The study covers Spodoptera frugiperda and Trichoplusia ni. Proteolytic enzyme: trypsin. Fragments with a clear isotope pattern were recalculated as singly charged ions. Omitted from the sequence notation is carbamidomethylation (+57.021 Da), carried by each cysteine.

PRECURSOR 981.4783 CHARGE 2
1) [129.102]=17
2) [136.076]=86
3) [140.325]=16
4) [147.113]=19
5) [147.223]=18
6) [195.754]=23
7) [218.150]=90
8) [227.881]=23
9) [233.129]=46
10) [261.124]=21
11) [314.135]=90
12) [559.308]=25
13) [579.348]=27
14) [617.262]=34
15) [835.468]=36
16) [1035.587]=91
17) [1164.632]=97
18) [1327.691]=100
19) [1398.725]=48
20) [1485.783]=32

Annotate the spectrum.
129.10 is y1-H2O | 136.08 is imm(Y) | 147.11 is y1 | 218.15 is y2 | 233.13 is a2 | 261.12 is b2 | 314.14 is int(PTD) | 579.35 is y5 | 617.26 is b6-H2O | 835.47 is y7 | 1035.59 is y9 | 1164.63 is y10 | 1327.69 is y11 | 1398.73 is y12

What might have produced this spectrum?
#1 YPTDSAYETVQQTFLAK, probability 99%

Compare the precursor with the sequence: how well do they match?
The computed m/z is 981.4782; the error is therefore +0.1 ppm.

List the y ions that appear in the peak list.
y1, y2, y5, y7, y9, y10, y11 and y12.